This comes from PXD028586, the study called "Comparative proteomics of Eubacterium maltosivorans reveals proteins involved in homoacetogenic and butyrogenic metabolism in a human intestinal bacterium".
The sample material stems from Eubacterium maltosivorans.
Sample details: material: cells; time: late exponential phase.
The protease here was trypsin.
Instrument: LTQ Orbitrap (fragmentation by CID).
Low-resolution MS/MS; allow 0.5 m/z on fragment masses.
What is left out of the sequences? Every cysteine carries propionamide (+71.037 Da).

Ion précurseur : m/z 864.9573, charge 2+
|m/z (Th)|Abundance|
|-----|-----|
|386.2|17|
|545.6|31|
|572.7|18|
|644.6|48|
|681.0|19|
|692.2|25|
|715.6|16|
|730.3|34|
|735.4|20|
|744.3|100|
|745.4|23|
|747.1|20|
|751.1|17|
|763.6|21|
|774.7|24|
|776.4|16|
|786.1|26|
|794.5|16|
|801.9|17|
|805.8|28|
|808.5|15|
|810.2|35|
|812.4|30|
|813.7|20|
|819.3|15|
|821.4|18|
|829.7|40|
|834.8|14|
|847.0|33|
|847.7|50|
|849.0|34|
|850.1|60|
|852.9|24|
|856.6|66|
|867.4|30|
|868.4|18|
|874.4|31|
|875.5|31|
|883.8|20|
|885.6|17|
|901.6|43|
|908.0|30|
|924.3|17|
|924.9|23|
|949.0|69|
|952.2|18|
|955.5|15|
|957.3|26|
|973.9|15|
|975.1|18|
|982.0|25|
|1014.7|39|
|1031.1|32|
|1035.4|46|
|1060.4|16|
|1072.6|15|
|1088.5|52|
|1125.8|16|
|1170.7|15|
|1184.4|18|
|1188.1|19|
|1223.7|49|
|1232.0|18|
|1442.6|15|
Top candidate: IESEQQLEKVGAELR
Match confidence: confident, 99%
Elemental formula: C73H125N21O27
Theoretical neutral mass: 1727.9054 Da
Error: -3.1 ppm
Bonds covered: 6 of 14
Source protein: Ketol-acid reductoisomerase (NADP(+)) (ilvC, A0A4P9C686)
Taxon: Eubacterium maltosivorans
Observed mass: 1727.900 Da
Stretches of unproven order: S3-Q6, E8-K9, G11-R15
Peak annotations:
| m/z | ion |
|---|---|
| 545.6 | y5+ |
| 644.6 | y6+ |
| 901.6 | y8+ |
| 1014.7 | y9+ |
| 744.3 | y13++ |
| 808.5 | y14++ |
| 715.6 | b6+ |
| 1125.8 | y10-NH3+ |
| 1223.7 | b11-H2O+ |